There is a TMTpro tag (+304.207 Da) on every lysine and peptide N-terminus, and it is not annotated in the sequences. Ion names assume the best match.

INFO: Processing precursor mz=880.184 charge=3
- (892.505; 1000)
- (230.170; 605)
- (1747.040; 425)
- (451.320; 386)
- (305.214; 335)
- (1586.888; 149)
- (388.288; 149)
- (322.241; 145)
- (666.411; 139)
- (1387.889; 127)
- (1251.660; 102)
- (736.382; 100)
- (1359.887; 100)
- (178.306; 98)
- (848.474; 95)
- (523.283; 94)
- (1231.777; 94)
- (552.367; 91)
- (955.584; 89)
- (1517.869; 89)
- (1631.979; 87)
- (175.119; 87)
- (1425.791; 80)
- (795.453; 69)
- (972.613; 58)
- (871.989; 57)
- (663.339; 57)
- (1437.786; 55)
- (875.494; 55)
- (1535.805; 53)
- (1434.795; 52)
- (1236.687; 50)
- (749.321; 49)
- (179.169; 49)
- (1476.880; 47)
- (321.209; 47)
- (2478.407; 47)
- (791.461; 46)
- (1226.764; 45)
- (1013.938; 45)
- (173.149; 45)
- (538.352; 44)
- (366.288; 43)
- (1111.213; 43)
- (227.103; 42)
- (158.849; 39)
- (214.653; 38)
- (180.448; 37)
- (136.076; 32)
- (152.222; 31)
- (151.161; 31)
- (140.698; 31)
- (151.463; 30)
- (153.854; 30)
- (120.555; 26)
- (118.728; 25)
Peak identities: 451.320 (y(1) +K) | 552.367 (y(2) +T) | 666.411 (y(3) +N) | 795.453 (y(4) +E) | 892.505 (y(5) +P) | 1251.660 (y(8) +PFD) | 523.283 (b(1) +W(+31.99)) | 955.584 (b(2) +K) | 1387.889 (b(3) +K) | 1747.040 (b(6) +PFD) | 1359.887 (a(3)) | 227.103 (internal PE) | 305.214 (intact tag)
Candidate: W(+31.99)KKPFDPENTK (high, 90%)
Mods: dioxidation on W1
Chemical formula: C97[13C]28H196N20[15N]8O32
Calculated mass: 2637.5273 Da
Matched intensity: 49%
Species: Mus musculus
Measured neutral mass: 2637.530 Da
Stretches of unproven order: P4-D6

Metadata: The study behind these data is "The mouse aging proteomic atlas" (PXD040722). The sample originates from Mus musculus. The sample: strain: C57BL/6J; genotype: wild type; mixed in run: ages 6, 15, 24 and 30 months. Proteolytic enzyme: trypsin. The mass spectrometer was Orbitrap Fusion Lumos.